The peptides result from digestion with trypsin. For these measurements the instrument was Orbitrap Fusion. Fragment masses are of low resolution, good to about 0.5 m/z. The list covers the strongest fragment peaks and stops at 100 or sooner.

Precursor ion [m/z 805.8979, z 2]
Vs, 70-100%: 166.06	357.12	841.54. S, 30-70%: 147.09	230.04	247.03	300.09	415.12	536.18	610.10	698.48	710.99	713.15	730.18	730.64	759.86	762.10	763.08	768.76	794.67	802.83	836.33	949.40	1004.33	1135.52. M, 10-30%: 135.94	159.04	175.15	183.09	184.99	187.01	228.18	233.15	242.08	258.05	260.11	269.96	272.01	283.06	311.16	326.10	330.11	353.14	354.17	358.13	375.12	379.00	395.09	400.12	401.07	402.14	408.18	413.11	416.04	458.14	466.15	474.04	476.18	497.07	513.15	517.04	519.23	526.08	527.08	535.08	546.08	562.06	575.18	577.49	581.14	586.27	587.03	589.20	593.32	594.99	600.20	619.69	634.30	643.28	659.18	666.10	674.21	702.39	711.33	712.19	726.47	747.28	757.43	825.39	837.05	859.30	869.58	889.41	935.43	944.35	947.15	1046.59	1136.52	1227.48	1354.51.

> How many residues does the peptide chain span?
The peptide is 13 residues long.

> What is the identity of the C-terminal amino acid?
Lysine, symbol K.

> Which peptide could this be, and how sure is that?
VM(+15.99)QTWIYSNDPLK
Probability: 0.99

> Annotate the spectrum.
y(1) (147.09), y(2) (260.11), y(5) (586.27), y(7) (836.33), y(8) (949.40), y(9) (1135.52), b(2) (247.03), b(3) (375.12), b(4) (476.18), y(2)-H2O (242.08), b(4)-H2O (458.14), a(5) (634.30), y(3) or b(3)-H2O (357.12), a(6) or y(12)-H2O 2+ (747.28), immonium Y (135.94), immonium W (159.04), y(9) isotope (1136.52)